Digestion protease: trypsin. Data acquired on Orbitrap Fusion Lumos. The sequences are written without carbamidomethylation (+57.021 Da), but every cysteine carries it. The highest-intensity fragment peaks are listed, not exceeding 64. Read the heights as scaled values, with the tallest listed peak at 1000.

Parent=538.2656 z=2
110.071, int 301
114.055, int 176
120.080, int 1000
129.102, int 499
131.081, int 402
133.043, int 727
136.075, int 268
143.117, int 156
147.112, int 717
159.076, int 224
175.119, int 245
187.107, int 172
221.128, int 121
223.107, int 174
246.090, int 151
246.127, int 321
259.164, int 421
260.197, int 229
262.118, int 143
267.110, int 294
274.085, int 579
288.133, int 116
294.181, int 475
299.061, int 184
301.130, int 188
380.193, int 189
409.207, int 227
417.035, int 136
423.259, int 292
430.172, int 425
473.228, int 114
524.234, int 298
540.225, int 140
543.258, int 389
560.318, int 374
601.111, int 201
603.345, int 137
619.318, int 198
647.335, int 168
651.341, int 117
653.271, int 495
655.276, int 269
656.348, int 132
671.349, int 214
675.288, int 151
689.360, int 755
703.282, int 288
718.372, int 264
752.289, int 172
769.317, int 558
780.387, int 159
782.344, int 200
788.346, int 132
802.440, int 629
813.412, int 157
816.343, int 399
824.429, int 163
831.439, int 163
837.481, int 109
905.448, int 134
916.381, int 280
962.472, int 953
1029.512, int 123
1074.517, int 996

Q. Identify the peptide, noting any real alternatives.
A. [Acetyl]-ACIEHYIK
How sure: 0.99

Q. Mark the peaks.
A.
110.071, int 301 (H immonium)
114.055, int 176 (b1)
120.080, int 1000 (none)
129.102, int 499 (y1-H2O)
131.081, int 402 (none)
133.043, int 727 (C(cam) immonium)
136.075, int 268 (Y immonium)
143.117, int 156 (none)
147.112, int 717 (y1)
159.076, int 224 (none)
175.119, int 245 (none)
187.107, int 172 (none)
221.128, int 121 (none)
223.107, int 174 (none)
246.090, int 151 (a2)
246.127, int 321 (none)
259.164, int 421 (none)
260.197, int 229 (y2)
262.118, int 143 (none)
267.110, int 294 (none)
274.085, int 579 (b2)
288.133, int 116 (none)
294.181, int 475 (none)
299.061, int 184 (none)
301.130, int 188 (none)
380.193, int 189 (int IEH)
409.207, int 227 (none)
417.035, int 136 (none)
423.259, int 292 (y3)
430.172, int 425 (int EHY)
473.228, int 114 (y7-NH3(2+))
524.234, int 298 (none)
540.225, int 140 (int CIEH)
543.258, int 389 (int IEHY)
560.318, int 374 (y4)
601.111, int 201 (none)
603.345, int 137 (none)
619.318, int 198 (none)
647.335, int 168 (none)
651.341, int 117 (none)
653.271, int 495 (b5)
655.276, int 269 (none)
656.348, int 132 (none)
671.349, int 214 (y5-H2O)
675.288, int 151 (none)
689.360, int 755 (y5)
703.282, int 288 (none)
718.372, int 264 (none)
752.289, int 172 (none)
769.317, int 558 (none)
780.387, int 159 (none)
782.344, int 200 (none)
788.346, int 132 (none)
802.440, int 629 (y6)
813.412, int 157 (none)
816.343, int 399 (none)
824.429, int 163 (none)
831.439, int 163 (none)
837.481, int 109 (none)
905.448, int 134 (none)
916.381, int 280 (none)
962.472, int 953 (y7)
1029.512, int 123 (none)
1074.517, int 996 (none)
Looks chimeric with: GTFNMDDFK, 2+, precursor 537.73. Ions: b2 = 159.076, y2 = 294.181, y3 = 409.207, y4 = 524.234, y5 = 655.276, y6 = 769.317, y7 = 916.381